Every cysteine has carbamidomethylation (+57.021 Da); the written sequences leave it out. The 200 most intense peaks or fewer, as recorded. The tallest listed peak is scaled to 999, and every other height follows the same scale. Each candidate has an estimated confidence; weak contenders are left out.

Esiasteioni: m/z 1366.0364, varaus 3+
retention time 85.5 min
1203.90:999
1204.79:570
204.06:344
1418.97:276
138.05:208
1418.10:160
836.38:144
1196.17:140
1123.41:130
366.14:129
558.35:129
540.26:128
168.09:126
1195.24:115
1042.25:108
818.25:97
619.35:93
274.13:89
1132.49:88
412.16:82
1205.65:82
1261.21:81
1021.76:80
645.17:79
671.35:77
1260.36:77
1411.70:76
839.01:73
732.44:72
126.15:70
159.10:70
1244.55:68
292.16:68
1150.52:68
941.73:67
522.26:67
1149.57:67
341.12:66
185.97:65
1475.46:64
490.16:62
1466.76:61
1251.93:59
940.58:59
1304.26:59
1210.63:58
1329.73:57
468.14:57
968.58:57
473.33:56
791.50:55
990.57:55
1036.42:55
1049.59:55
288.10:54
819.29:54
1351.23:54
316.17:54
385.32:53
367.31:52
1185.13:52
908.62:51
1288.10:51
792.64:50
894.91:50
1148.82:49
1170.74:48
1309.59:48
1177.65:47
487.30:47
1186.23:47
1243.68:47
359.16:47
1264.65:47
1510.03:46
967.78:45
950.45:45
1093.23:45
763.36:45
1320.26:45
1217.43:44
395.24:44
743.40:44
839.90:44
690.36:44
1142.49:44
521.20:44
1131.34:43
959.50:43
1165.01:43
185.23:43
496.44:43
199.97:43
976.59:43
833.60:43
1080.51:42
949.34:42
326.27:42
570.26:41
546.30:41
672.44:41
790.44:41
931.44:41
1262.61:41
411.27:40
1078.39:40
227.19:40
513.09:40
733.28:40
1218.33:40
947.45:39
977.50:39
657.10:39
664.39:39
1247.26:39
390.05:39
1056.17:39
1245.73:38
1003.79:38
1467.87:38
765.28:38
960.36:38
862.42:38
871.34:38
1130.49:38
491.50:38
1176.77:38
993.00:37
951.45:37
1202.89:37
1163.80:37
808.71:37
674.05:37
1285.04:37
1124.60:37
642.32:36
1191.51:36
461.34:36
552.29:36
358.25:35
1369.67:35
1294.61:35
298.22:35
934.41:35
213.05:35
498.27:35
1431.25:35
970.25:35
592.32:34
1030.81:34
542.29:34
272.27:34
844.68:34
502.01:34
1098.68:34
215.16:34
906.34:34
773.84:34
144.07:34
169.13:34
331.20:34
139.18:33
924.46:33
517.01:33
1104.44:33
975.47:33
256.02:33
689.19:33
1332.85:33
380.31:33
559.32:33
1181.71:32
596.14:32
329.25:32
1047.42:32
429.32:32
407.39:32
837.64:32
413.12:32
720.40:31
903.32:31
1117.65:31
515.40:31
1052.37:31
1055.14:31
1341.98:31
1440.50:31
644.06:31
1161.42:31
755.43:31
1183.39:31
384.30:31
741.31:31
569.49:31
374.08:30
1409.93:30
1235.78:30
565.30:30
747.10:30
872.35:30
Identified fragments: 159.10 is b2 | 288.10 is b3 | 359.16 is b4 | 412.16 is b5-H2O | 413.12 is b5-H2O M+1 | 487.30 is b6 | 540.26 is b7-H2O | 558.35 is b7 | 559.32 is b7 M+1 | 619.35 is y5 | 732.44 is y6 | 733.28 is y6 M+1 | 818.25 is b9-H2O | 819.29 is b9-H2O M+1 | 836.38 is b9 | 976.59 is y8 | 1042.25 is y17^2+ | 1123.41 is y9 | 1124.60 is y9 M+1 | 1132.49 is b12-NH3 | 1149.57 is b12 | 1203.90 is y20^2+ | 1262.61 is b13 | 1418.10 is y24^2+ | 1466.76 is y12 | 1467.87 is y12 M+1
First choice: GTEAAGAMFLEAIPMSIPPEVKFNKPFVFLMIEQNTK
Conf.: very strong, 99%
Runners-up: -
Matched intensity: 24%; Backbone bonds with an ion: 15 of 36; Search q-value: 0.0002; Organism: Homo sapiens; Measured neutral mass: 4095.087 Da; Residues whose order the peaks leave open: G1-T2, A5-G6, M8-F9, L10-A12, P14-I17, P18-E20, V21-K25, P26-V28, L30-M31, E33-K37

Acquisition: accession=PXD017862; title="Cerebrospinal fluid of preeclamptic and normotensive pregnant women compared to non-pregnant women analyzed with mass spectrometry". Source organism: Homo sapiens. Sample conditions: material: cerebrospinal fluid; clinical group: preeclampsia. Digestion was done with trypsin. The experiment used Orbitrap Fusion Lumos as its mass spectrometer. Fragment tolerance: 0.5 m/z.